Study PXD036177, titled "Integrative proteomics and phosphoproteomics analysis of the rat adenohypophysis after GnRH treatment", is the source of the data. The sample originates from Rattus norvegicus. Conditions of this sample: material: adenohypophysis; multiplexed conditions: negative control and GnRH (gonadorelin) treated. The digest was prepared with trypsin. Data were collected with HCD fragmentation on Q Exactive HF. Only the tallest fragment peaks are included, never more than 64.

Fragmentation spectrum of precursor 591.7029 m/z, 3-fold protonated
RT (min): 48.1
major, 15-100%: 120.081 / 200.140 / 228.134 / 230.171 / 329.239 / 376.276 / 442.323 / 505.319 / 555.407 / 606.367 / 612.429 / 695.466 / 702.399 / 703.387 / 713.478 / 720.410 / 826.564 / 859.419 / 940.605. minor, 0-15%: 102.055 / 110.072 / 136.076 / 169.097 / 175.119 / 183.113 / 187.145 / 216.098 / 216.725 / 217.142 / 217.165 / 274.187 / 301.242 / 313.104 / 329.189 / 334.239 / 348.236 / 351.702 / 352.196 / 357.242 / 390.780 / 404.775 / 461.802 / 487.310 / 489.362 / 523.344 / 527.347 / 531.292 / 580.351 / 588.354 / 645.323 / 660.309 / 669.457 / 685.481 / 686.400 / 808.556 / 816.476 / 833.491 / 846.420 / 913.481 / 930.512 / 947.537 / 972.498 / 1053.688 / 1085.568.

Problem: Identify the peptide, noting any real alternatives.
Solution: [+229.1629]-VILGTLNLNTEK[+229.1629] - near certain

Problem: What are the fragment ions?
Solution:
376.276,y1
505.319,y2
606.367,y3
720.410,y4
833.491,y5
947.537,y6
329.239,b1
442.323,b2
555.407,b3
612.429,b4
713.478,b5
826.564,b6
940.605,b7
1053.688,b8
487.310,y2-H2O
588.354,y3-H2O
702.399,y4-H2O
703.387,y4-NH3
351.702,y4-H2O++
352.196,y4-NH3++
930.512,y6-NH3
695.466,b5-H2O
808.556,b6-H2O
301.242,a1
685.481,a5
200.140,LN-CO internal
216.098,NT internal
228.134,LN internal
102.055,imm(E)
230.171,cleaved tag

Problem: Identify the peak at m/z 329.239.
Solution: For m/z 329.239, the assignment is b1: the first residue (V), charge 1+.